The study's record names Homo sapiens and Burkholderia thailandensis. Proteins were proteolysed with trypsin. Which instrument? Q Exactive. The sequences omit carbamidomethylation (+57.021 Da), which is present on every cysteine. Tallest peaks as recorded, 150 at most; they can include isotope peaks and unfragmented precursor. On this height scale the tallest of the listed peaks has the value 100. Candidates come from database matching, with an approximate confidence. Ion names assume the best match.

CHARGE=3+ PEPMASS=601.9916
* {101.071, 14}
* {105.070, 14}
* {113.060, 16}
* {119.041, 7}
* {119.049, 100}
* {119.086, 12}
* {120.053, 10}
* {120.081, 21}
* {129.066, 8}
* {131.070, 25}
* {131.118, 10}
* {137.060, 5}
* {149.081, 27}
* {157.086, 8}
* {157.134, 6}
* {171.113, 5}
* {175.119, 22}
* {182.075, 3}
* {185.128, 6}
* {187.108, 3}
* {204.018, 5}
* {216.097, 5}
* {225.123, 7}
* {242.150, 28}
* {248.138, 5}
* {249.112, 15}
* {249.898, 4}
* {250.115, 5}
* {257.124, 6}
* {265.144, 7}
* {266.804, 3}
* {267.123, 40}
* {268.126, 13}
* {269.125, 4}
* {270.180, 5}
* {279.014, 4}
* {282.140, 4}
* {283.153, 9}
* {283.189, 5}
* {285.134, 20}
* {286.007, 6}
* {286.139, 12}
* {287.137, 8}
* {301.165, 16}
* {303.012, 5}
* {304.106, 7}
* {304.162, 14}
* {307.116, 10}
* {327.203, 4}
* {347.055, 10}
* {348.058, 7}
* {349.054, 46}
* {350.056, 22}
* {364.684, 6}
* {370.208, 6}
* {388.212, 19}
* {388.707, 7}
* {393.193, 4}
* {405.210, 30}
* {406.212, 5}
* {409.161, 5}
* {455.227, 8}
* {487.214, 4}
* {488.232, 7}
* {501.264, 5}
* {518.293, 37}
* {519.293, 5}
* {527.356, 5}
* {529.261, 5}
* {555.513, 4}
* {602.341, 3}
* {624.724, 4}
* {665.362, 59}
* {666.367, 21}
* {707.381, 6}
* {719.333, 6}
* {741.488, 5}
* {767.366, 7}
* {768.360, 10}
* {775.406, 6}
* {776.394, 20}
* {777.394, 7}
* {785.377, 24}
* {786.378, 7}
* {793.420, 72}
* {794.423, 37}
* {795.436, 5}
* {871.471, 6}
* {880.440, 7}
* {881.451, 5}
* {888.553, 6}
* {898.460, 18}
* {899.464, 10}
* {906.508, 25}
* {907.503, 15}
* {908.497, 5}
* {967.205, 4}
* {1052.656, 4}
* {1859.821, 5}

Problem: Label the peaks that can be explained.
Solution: 101.071 imm(Q), 120.081 imm(F), 171.113 internal GL, 175.119 y1, 216.097 internal QS, 225.123 b2-NH3, 242.150 b2, 257.124 internal QQ, 286.139 internal DGL, 287.137 y2-NH3, 304.162 y2, 370.208 b3, 388.212 y6-H2O^2, 405.210 y3, 406.212 y3+i, 501.264 y4-NH3, 518.293 y4, 519.293 y4+i, 665.362 y5, 666.367 y5+i, 767.366 b8-H2O, 768.360 b8-NH3, 775.406 y6-H2O, 776.394 y6-NH3, 777.394 y6-NH3+i, 785.377 b8, 786.378 b8+i, 793.420 y6, 794.423 y6+i, 898.460 b9, 899.464 b9+i, 906.508 y7

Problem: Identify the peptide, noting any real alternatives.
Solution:
1. IQQSGVDGLIQFLTER: 99%